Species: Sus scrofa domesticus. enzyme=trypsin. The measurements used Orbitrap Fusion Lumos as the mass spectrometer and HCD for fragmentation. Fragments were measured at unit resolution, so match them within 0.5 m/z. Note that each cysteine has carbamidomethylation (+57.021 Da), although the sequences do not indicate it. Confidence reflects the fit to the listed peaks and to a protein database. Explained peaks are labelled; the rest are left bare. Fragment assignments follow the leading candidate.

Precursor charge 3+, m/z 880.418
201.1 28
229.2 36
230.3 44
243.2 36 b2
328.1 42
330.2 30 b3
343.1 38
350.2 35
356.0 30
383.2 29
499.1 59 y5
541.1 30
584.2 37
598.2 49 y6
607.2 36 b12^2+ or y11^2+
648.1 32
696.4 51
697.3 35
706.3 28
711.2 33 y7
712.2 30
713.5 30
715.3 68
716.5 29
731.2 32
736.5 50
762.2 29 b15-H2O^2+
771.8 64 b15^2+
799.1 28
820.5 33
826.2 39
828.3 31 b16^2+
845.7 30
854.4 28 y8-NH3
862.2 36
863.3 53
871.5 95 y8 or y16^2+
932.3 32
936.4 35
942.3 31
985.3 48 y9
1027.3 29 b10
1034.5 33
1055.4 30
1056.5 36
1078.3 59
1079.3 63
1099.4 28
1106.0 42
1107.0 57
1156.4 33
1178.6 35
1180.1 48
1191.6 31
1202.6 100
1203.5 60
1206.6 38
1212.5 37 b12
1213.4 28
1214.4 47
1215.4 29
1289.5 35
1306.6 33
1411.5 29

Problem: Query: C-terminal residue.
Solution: Histidine [H].

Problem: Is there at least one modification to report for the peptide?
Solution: No, none to report.

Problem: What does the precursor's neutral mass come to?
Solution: The neutral mass is 2638.232 Da, from (m/z − 1.00728) × 3.

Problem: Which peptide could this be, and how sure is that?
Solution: IESSSSHVAEGQTLDLNCLVSGQAH
Confidence: 99%